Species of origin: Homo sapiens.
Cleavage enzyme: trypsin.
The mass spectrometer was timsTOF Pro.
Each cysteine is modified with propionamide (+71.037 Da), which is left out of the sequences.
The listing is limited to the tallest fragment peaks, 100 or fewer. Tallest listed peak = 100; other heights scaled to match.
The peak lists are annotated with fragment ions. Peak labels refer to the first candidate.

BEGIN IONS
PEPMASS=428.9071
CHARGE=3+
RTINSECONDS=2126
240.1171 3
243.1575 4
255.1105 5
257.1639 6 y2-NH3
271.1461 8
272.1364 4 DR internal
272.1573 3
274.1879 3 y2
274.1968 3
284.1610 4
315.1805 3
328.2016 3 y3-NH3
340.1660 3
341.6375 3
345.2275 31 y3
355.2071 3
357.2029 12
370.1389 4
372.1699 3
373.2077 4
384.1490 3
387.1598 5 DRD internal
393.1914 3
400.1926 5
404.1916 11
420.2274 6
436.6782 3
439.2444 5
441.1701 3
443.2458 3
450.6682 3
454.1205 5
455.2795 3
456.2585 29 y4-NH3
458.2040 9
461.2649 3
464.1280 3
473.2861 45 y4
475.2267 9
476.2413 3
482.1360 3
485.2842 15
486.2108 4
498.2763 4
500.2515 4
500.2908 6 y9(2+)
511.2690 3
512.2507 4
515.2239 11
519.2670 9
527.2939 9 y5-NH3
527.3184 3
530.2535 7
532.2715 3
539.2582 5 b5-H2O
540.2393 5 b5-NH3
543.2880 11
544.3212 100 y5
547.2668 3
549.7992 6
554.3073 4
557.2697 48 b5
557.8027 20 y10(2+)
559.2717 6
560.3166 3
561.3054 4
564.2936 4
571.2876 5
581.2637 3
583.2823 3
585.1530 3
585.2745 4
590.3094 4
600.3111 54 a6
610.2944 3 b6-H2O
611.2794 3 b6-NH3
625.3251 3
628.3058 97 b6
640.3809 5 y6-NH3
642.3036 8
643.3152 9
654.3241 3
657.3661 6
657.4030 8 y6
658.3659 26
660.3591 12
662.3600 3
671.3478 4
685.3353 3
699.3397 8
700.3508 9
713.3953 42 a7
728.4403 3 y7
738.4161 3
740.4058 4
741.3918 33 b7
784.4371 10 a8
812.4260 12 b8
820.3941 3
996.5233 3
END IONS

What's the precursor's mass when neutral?
First m/z − 1.00728, then × 3: 1283.699 Da.

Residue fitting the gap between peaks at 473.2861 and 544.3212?
The separation is 71.0351, consistent with alanine (A) at residue mass 71.0371.

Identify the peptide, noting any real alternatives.
1. GIDRDAIAQAVR, probability 99%

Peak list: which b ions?
b5, b6, b7 and b8.

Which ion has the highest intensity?
Ion: y5. m/z: 544.3212. Corresponds to the last 5 residues (AQAVR), charge 1+.

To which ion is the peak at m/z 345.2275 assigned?
Ion y3 is the peak at m/z 345.2275: the last 3 residues (AVR), charge 1+.